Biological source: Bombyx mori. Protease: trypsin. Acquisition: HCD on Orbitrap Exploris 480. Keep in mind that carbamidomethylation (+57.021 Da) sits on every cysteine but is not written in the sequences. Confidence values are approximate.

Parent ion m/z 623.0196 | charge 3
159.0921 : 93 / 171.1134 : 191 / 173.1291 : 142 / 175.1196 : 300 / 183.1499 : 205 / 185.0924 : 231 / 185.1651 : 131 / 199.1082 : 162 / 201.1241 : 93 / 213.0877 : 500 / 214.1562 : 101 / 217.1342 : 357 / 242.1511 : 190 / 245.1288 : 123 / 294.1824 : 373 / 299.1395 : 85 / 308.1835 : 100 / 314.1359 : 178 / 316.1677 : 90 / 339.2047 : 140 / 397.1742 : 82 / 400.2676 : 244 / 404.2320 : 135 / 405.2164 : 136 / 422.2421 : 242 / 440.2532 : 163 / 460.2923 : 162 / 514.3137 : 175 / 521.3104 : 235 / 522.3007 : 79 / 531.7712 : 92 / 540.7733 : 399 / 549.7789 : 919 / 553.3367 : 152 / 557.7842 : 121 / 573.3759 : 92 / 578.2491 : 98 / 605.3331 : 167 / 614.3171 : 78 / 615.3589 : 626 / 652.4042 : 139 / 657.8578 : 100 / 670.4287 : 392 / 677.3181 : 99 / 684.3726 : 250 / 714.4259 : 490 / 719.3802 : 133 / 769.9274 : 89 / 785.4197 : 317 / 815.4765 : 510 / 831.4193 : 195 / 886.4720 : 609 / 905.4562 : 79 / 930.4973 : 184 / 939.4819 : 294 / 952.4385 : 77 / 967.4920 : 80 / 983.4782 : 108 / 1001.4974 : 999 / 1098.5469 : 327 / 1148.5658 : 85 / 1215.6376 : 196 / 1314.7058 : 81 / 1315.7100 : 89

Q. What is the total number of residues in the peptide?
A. The peptide is 17 residues long.

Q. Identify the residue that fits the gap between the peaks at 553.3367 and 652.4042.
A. It works out to 99.0675, which fits valine (V) (residue mass 99.0684).

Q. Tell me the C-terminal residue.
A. Arginine, R.

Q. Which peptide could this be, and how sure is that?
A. TPIQIVGDDLTVTNPKR (high)

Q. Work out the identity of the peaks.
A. 615.3589 y5; 815.4765 y7; 714.4259 y6; 294.1824 b3-H2O; 175.1196 y1; 939.4819 b9; 400.2676 y3; 422.2421 b4-H2O; 1215.6376 y11; 171.1134 a2; 514.3137 y4; 440.2532 b4; 199.1082 b2; 553.3367 b5; 339.2047 internal PIQ; 652.4042 b6; 308.1835 y5^2; 657.8578 y12^2; 1315.7100 y12 M+1; 1314.7058 y12; 522.3007 y9^2
Likely interfering peptide: FPDTTYVQFK (2+, m/z 623.31): 245.1288 b2; 521.3104 y4; 684.3726 y5; 785.4197 y6; 886.4720 y7; 952.4385 b8; 1001.4974 y8; 1098.5469 y9